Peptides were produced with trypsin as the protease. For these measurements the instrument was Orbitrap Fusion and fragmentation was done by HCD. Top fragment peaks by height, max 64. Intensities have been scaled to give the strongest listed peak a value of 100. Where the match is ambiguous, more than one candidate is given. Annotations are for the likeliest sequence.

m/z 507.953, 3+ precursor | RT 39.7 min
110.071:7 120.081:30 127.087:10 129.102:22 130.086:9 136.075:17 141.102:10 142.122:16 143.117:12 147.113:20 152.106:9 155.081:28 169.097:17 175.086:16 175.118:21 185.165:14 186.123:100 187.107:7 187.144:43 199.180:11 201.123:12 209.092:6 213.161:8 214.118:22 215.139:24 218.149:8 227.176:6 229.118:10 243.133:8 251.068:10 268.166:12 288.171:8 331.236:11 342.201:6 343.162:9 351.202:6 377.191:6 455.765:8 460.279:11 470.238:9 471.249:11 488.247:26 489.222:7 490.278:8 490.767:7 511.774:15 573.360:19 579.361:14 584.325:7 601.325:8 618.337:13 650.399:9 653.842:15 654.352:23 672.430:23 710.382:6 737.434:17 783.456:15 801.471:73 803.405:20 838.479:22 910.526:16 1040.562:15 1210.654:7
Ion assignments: 147.113 = y1 +K, 579.361 = y4 +YLR, 650.399 = y5 +A, 737.434 = y6 +S, 838.479 = y7 +T, 1040.562 = y8 +W[Oxidation], 1210.654 = y10 +GL, 654.352 = y11^2+ +P, 215.139 = b2 +LT, 129.102 = y1-H2O, 130.086 = y1-NH3, 511.774 = y8-H2O^2+, 351.202 = b4-H2O, 187.144 = a2, 268.166 = internal PGL, 470.238 = internal PGLW[Oxidation], 136.075 = imm(Y)
Hits:
- LTPGLW[Oxidation]TSAYLRK	probable, 90%
Modified residues: oxidation on W6
Theoretical neutral mass: 1520.8351 Da
Backbone bonds with an ion: 8 of 12
Precursor neutral mass: 1520.837 Da
Order taken from the database: L1-T2, G4-L5, Y10-R12